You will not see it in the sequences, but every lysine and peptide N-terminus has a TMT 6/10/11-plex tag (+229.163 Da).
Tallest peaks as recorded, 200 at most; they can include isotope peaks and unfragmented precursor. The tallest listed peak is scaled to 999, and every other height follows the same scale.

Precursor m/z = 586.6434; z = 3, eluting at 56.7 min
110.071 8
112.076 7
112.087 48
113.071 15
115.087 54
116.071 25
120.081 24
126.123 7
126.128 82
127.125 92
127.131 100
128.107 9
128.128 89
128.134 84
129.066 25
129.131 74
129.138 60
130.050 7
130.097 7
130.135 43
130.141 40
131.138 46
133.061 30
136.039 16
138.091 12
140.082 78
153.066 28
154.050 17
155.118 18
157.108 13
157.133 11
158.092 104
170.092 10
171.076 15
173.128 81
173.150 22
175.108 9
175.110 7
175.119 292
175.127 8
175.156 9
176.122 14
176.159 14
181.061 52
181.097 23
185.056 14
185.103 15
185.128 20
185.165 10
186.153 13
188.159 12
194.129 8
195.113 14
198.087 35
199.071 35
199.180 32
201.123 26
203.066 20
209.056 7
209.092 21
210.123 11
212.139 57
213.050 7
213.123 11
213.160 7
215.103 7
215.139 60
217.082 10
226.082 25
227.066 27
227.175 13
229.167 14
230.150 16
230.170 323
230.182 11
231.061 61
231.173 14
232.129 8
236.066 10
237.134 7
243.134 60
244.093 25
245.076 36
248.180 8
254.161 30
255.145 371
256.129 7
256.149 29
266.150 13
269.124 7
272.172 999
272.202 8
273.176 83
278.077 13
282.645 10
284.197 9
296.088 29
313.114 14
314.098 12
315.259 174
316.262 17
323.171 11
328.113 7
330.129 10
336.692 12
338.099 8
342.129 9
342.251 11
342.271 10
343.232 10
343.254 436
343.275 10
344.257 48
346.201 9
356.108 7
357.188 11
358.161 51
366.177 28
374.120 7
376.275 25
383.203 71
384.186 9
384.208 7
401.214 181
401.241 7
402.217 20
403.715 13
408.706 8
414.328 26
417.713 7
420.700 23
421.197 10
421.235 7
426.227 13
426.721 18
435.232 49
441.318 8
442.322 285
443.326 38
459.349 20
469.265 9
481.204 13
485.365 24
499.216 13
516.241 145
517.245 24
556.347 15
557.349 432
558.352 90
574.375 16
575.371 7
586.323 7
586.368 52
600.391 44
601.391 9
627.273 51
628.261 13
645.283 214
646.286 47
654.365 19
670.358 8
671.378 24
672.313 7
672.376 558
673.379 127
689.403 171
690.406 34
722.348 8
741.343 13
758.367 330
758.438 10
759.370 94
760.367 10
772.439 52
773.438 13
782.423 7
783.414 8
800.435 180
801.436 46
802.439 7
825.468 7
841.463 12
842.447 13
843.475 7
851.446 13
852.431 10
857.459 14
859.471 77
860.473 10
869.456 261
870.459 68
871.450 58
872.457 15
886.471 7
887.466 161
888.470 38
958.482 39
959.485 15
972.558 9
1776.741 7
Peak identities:
175.119  y_1
272.172  y_2
401.214  y_3
516.241  y_4
645.283  y_5
758.367  y_6
871.450  y_7
958.482  y_8
343.254  b_1
442.322  b_2
557.349  b_3
672.376  b_4
800.435  b_5
887.466  b_6
157.108  y_1-H2O
158.092  y_1-NH3
254.161  y_2-H2O
255.145  y_2-NH3
383.203  y_3-H2O
384.186  y_3-NH3
499.216  y_4-NH3
627.273  y_5-H2O
628.261  y_5-NH3
741.343  y_6-NH3
654.365  b_4-H2O
782.423  b_5-H2O
783.414  b_5-NH3
869.456  b_6-H2O
315.259  a_1
414.328  a_2
772.439  a_5
859.471  a_6
173.128  SI-CO internal
199.180  IL-CO internal
201.123  SI internal
203.066  DD-CO internal
215.103  VD internal
215.139  LE-CO internal
217.082  ED-CO internal
227.066  ED-H2O internal
227.175  IL internal
231.061  DD internal
243.134  LE internal
244.093  DQ internal
245.076  ED internal
330.129  VDD internal
342.129  DEP internal
356.108  EDE-H2O internal
358.161  LED internal
374.120  EDE internal
112.087  imm R-NH3
230.170  whole tag
126.123  tag reporter
126.128  tag reporter
127.125  tag reporter
127.131  tag reporter
128.128  tag reporter
128.134  tag reporter
129.131  tag reporter
129.138  tag reporter
130.135  tag reporter
130.141  tag reporter
131.138  tag reporter
176.122  y_1+i
231.173  whole tag+i
256.149  y_2-NH3+i
273.176  y_2+i
316.262  a_1+i
344.257  b_1+i
384.208  y_3-H2O+i
402.217  y_3+i
443.326  b_2+i
517.245  y_4+i
558.352  b_3+i
646.286  y_5+i
673.379  b_4+i
759.370  y_6+i
760.367  y_6+2i
773.438  a_5+i
801.436  b_5+i
802.439  b_5+2i
860.473  a_6+i
870.459  b_6-H2O+i
872.457  y_7+i
888.470  b_6+i
959.485  y_8+i
First choice: IVDDQSILEDEPR
Probability: 99%
Molecular formula: C72[13C]4H125N18[15N]O28 | Precursor error: +2.1 ppm | Intensity explained: 80% | Backbone bonds with an ion: 12 of 12 | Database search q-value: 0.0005 | Source protein: fructokinase (KIW84_057973, A0A9D4X4P7) | Location: 280-292 | Protein's organism: Pisum sativum | Observed mass: 1756.908 Da | Order taken from the database: none

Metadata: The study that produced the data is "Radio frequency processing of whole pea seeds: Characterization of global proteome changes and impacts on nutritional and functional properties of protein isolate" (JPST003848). The sample was obtained from Lathyrus oleraceus subsp. oleraceus. Conditions of this sample: material: seed protein isolate. Peptides were generated by digestion with trypsin. Instrument used: Q Exactive. Fragmentation used: HCD.